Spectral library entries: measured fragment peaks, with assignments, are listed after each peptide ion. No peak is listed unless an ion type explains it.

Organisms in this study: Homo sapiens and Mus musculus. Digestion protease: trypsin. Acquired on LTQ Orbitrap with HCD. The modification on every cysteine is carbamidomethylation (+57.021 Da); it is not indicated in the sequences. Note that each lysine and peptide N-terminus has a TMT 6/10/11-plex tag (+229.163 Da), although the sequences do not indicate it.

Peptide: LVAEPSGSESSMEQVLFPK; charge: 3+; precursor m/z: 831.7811
(473.33 1.000) [y2]
(642.40 0.690) [b4]
(376.28 0.245) [y1]
(620.40 0.208) [y3]
(230.17 0.203) [tag ion]
(513.36 0.161) [b3]
(442.32 0.143) [b2]
(733.48 0.136) [y4]
(883.51 0.106) [b7]
(826.49 0.095) [b6]
(343.25 0.092) [b1]
(970.54 0.091) [b8]
(1099.58 0.088) [b9]
(1255.63 0.083) [b11-H2O]
(614.41 0.068) [a4]
(240.10 0.065) [EQ-H2O internal]
(261.09 0.060) [ME internal]
(1273.64 0.058) [b11]
(1186.61 0.055) [b10]
(952.53 0.053) [b8-H2O]
(258.11 0.050) [EQ internal]
(458.19 0.034) [PSGSE internal]
(315.26 0.034) [a1]
(120.08 0.032) [imm. F]
(219.08 0.030) [SM internal]
(228.13 0.028) [QV internal]
(389.15 0.026) [MEQ internal]
Chance of being right: 0.99

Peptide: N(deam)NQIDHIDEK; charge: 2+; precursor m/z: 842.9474
(345.20 1.000) [b1]
(230.17 0.824) [tag ion]
(815.41 0.660) [b5]
(505.32 0.550) [y2]
(870.49 0.351) [y5]
(620.35 0.351) [y3]
(587.30 0.332) [b3]
(376.28 0.288) [y1]
(952.47 0.221) [b6]
(733.43 0.211) [y4]
(559.30 0.205) [a3]
(459.24 0.164) [b2]
(985.51 0.142) [y6]
(366.18 0.136) [IDH internal]
(700.38 0.127) [b4]
(253.09 0.125) [DH internal]
(1180.58 0.124) [b8]
(672.39 0.121) [a4]
(1340.70 0.116) [y9]
(110.07 0.111) [imm. H]
(924.47 0.109) [a6]
(243.11 0.082) [NQ internal]
(481.20 0.068) [DHID internal]
(798.38 0.062) [b5-NH3]
(487.31 0.061) [y2-H2O]
(1098.60 0.060) [y7]
(223.15 0.060) [HI-CO internal]
(251.15 0.055) [HI internal]
Chance of being right: 0.99

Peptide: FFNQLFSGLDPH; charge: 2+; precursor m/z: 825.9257
(156.08 1.000) [y1]
(235.12 0.924) [y2-H2O]
(253.13 0.689) [y2]
(766.41 0.687) [b4]
(230.17 0.388) [tag ion]
(879.49 0.348) [b5]
(638.35 0.315) [b3]
(377.24 0.281) [b1]
(110.07 0.250) [imm. H]
(738.41 0.245) [a4]
(524.31 0.204) [b2]
(1026.56 0.164) [b6]
(851.50 0.137) [a5]
(349.24 0.125) [a1]
(120.08 0.119) [imm. F]
(1170.61 0.087) [b8]
(1113.59 0.086) [b7]
(1398.72 0.078) [b10]
(496.31 0.072) [a2]
(998.56 0.065) [a6]
(610.35 0.058) [a3]
(1152.60 0.047) [b8-H2O]
(862.46 0.039) [b5-NH3]
(390.18 0.031) [FNQ internal]
(1255.70 0.030) [a9]
(373.17 0.029) [SGLD internal]
(243.11 0.028) [NQ internal]
(1283.70 0.027) [b9]
(1085.60 0.026) [a7]
Chance of being right: 0.99

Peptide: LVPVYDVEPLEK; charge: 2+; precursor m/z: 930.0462
(230.17 1.000) [tag ion]
(343.25 0.824) [b1]
(715.45 0.504) [y4]
(442.32 0.380) [b2]
(315.26 0.341) [a1]
(376.27 0.292) [y1]
(475.22 0.174) [PVYD internal]
(414.33 0.155) [a2]
(197.13 0.122) [VP internal]
(916.53 0.112) [b6]
(169.13 0.112) [VP-CO internal]
(505.32 0.111) [y2]
(1417.77 0.097) [y10]
(844.49 0.086) [y5]
(943.56 0.069) [y6]
(136.08 0.061) [imm. Y]
(638.44 0.057) [b4]
(574.29 0.052) [PVYDV internal]
(1058.59 0.049) [y7]
(826.48 0.046) [y5-H2O]
(1221.65 0.045) [y8]
(703.33 0.036) [PVYDVE internal]
(279.10 0.035) [YD internal]
(618.40 0.033) [y3]
(360.19 0.031) [PVY internal]
Chance of being right: 0.99